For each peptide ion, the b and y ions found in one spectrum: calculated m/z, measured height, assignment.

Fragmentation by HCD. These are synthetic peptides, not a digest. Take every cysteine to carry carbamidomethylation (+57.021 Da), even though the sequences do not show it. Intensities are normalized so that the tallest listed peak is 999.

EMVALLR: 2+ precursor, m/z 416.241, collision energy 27
175.1190 126 y1
236.6657 9 y4(2+)
261.0904 120 b2
286.2000 57 y5(2+)
288.2030 277 y2
351.7202 6 y6(2+)
360.1588 9 b3
401.2871 428 y3
431.1959 4 b4
472.3242 999 y4
571.3926 637 y5
702.4331 28 y6

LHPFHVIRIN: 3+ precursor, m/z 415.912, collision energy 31
133.0608 93 y1
251.1503 988 b2
316.6688 29 b5(2+)
376.2323 999 y6(2+)
402.2459 140 y3
449.7665 194 y7(2+)
495.2714 39 b4
498.2929 536 y8(2+)
515.3300 740 y4
614.3984 909 y5
632.3303 59 b5
751.4573 609 y6
898.5258 229 y7

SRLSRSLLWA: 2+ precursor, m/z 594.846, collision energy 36
244.1404 300 b2
276.1343 899 y2
300.6824 371 b5(2+)
344.1985 303 b6(2+)
357.2245 94 b3
400.7405 362 b7(2+)
444.2565 69 b4
457.2825 605 b8(2+)
550.3222 601 b9(2+)
551.3300 137 y9(2+)
600.3576 54 b5
745.4355 79 y6
800.4737 57 b7
832.4676 306 y7
913.5578 168 b8
945.5516 999 y8

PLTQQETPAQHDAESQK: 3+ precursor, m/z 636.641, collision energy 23
147.1128 60 y1
211.1441 305 b2
312.1918 122 b3
362.2034 85 y3
407.6881 136 y7(2+)
440.2504 80 b4
471.7174 42 y8(2+)
555.7623 293 y10(2+)
562.2831 80 y5
568.3090 57 b5
606.2862 216 y11(2+)
616.3069 130 b11(2+)
670.8075 139 y12(2+)
673.8204 101 b12(2+)
677.3101 115 y6
697.3515 103 b6
709.3389 16 b13(2+)
734.8368 187 y13(2+)
773.8602 142 b14(2+)
798.3992 132 b7
798.8661 152 y14(2+)
814.3690 160 y7
817.3763 15 b15(2+)
849.3899 999 y15(2+)
881.4056 60 b16(2+)
905.9319 131 y16(2+)
942.4276 37 y8
966.4891 20 b9
1094.5476 41 b10
1110.5175 64 y10

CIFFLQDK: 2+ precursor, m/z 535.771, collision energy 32
147.1128 78 y1
262.1397 118 y2
274.1220 306 b2
390.1983 155 y3
421.1904 56 b3
503.2824 257 y4
650.3508 299 y5
797.4192 999 y6
910.5033 62 y7